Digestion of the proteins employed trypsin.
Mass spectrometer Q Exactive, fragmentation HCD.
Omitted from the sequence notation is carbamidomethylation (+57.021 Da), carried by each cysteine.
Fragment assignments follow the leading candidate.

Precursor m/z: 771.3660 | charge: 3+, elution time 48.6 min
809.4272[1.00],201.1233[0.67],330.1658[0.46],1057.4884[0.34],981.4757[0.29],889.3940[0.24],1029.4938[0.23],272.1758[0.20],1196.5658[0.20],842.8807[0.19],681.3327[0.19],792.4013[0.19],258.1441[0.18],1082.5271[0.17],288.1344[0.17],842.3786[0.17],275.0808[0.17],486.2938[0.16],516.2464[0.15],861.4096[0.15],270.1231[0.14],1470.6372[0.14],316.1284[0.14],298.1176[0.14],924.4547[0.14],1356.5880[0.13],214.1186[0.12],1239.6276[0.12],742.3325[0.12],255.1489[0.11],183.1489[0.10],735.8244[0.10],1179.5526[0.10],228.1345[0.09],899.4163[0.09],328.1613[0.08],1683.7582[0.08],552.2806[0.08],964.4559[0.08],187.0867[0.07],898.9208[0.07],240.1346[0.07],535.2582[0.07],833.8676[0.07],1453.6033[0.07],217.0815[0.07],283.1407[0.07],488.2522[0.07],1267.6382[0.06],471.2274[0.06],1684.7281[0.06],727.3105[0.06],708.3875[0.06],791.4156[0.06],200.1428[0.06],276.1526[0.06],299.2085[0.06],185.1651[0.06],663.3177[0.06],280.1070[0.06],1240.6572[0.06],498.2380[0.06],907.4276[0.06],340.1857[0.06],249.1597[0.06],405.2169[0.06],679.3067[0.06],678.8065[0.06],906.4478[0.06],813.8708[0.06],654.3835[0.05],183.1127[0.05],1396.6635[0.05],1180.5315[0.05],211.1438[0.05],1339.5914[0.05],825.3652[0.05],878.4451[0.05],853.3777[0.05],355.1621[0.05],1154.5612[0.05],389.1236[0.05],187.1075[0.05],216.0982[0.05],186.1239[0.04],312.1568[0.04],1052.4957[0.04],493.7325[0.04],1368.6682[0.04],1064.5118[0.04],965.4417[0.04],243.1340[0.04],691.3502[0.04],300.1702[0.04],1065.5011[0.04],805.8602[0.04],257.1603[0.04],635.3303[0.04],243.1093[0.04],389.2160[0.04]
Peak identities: b(2) = 201.1233, b(3) = 330.1658, y(15)^2+i = 842.8807, y(2)-NH3 = 258.1441, y(15)^2 = 842.3786, b(4) = 516.2464, int(IGG) = 228.1345, y(16)^2+i = 899.4163, y(15) = 1683.7582, y(4) = 552.2806, y(16)^2 = 898.9208, y(4)-NH3 = 535.2582, y(15)-NH3^2 = 833.8676, a(4) = 488.2522, b(4)-H2O = 498.2380, y(14)^2 = 813.8708, b(2)-H2O = 183.1127, b(3)-H2O = 312.1568, y(2)-H2O = 257.1603, y(3) = 389.2160
Candidate: SLEWIGGINPNNDITNYNQK with a sodium ion in place of a proton (+21.982 Da); the site is not settled
Chance of being right: 40%
Measured neutral mass: 2311.076 Da